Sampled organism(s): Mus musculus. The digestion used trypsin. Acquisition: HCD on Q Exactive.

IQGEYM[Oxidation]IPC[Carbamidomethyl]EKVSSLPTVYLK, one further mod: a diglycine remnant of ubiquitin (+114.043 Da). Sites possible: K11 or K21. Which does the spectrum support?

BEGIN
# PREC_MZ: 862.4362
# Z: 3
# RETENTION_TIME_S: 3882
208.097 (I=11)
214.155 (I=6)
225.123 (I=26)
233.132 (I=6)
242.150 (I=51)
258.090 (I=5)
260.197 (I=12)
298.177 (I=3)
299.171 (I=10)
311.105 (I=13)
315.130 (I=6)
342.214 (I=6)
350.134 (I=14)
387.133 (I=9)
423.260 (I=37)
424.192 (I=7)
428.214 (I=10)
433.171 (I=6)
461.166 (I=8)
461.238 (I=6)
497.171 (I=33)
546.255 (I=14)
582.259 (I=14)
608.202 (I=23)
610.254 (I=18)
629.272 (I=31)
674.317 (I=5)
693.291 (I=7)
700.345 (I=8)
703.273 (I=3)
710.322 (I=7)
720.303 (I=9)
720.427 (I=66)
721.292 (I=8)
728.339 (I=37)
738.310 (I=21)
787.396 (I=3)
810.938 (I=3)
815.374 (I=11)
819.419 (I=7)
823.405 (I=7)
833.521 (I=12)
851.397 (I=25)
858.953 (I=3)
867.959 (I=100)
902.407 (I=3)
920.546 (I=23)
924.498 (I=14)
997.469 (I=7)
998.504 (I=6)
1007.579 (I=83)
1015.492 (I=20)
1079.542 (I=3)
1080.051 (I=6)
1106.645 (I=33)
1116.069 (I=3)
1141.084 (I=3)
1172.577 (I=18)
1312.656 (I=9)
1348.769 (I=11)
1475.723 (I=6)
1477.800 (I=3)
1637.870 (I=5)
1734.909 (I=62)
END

The modification must be on K11, not on K21, to fit y3 at 423.260, y6 at 720.427 and y9 at 1007.579. IQGEYM[Oxidation]IPC[Carbamidomethyl]EK[GG]VSSLPTVYLK, modified at K11.

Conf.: near certain
Interpreted peaks: 214.155 (a2) | 225.123 (b2-NH3) | 242.150 (b2) | 258.090 (PC[Carbamidomethyl] internal) | 260.197 (y2) | 298.177 (SLP internal) | 299.171 (b3) | 311.105 (YM[Oxidation] internal) | 315.130 (QGE internal) | 342.214 (K[GG]V internal) | 350.134 (GEY internal) | 387.133 (PC[Carbamidomethyl]E internal) | 423.260 (y3) | 424.192 (YM[Oxidation]I internal) | 428.214 (b4) | 461.238 (PTVY internal) | 497.171 (GEYM[Oxidation] internal) | 629.272 (PC[Carbamidomethyl]EK[GG] internal) | 674.317 (b6-CH4SO) | 710.322 (a6) | 720.303 (b6-H2O) | 720.427 (y6) | 721.292 (b6-NH3) | 728.339 (PC[Carbamidomethyl]EK[GG]V internal) | 738.310 (b6) | 787.396 (b7-CH4SO) | 815.374 (PC[Carbamidomethyl]EK[GG]VS internal) | 823.405 (a7) | 833.521 (y7) | 851.397 (b7) | 858.953 (y14-H2O++) | 867.959 (y14++) | 920.546 (y8) | 924.498 (y15++) | 1007.579 (y9) | 1079.542 (y17++) | 1080.051 (y17++ isotope) | 1106.645 (y10) | 1172.577 (y19++) | 1348.769 (y11) | 1637.870 (y13) | 1734.909 (y14)